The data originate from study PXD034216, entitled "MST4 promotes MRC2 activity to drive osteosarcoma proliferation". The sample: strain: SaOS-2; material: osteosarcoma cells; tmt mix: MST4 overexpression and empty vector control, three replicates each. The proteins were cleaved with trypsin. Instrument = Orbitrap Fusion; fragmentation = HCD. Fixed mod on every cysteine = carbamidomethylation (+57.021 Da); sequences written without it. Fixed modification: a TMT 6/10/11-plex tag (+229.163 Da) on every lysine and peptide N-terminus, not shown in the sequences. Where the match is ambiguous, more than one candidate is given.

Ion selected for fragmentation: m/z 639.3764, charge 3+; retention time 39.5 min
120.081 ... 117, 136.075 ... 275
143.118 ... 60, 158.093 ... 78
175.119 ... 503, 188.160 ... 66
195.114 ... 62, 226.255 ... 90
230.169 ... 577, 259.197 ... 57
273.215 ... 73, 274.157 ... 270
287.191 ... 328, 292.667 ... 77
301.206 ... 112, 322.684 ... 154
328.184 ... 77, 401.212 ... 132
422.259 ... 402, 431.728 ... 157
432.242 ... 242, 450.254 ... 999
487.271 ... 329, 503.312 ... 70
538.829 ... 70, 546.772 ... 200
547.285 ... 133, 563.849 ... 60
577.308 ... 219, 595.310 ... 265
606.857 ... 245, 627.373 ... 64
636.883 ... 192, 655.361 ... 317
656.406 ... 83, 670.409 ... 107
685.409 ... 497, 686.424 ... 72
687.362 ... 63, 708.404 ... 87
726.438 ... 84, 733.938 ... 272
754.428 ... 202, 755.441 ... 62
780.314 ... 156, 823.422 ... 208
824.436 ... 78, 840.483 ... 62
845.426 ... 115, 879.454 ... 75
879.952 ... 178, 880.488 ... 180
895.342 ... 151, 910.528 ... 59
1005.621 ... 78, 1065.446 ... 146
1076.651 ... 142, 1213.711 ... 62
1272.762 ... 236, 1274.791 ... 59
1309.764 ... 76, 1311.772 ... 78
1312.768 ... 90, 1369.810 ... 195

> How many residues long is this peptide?
The peptide is 14 residues long.

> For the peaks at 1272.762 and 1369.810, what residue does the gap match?
The peaks are 97.048 apart, matching proline (P) with residue mass 97.053.

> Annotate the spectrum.
175.119 = y1 +R, 577.308 = y5, 538.829 = y8++ +AAK, 1272.762 = y10 +PV, 636.883 = y10++, 1369.810 = y11 +P, 685.409 = y11++, 733.938 = y12++ +P, 287.191 = b1 +G, 450.254 = b2 +Y, 840.483 = b6, 670.409 = b9++ +AAK, 158.093 = y1-NH3, 432.242 = b2-H2O, 259.197 = a1, 422.259 = a2, 195.114 = int(PP), 120.081 = imm F, 136.075 = imm Y, 230.169 = intact tag

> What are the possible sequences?
#1 GYPPPVAAKPTFGR [99%]